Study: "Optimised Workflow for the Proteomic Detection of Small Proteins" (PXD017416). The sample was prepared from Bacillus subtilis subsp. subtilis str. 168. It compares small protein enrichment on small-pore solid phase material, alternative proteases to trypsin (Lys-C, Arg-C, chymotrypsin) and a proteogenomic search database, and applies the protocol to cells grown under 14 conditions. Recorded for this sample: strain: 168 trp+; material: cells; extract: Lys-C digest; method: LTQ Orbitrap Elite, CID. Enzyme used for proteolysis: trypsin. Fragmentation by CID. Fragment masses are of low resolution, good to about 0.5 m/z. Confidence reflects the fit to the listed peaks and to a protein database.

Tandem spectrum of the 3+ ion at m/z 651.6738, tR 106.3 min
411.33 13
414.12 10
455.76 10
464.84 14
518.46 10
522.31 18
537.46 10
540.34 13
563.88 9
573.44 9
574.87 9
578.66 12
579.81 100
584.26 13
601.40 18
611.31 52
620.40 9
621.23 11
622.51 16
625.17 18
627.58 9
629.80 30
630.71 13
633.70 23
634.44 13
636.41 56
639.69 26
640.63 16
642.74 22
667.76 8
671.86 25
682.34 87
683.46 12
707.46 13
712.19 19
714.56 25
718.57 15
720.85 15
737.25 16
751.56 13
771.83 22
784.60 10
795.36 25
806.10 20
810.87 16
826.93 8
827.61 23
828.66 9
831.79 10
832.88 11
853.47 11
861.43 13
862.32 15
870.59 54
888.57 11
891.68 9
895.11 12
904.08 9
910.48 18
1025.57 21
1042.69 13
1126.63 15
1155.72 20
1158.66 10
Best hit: [+43.0058]-VHHIALLTDDIAAEYTK
Confidence: 65%
Peaks accounted for:
y3: 411.33
b8^2: 464.84
b9^2 or y4-H2O: 522.31
y4: 540.34
y10^2: 563.88
b10^2: 579.81
b5: 601.40
y5: 611.31
y11^2: 620.40
b11^2: 636.41
b12^2: 671.86
y6: 682.34
y6+i: 683.46
b13^2: 707.46
y7: 795.36
b7: 827.61
b7+i: 828.66
b15^2: 853.47
b16^2: 904.08
y8: 910.48
y9: 1025.57
y10: 1126.63
b10: 1158.66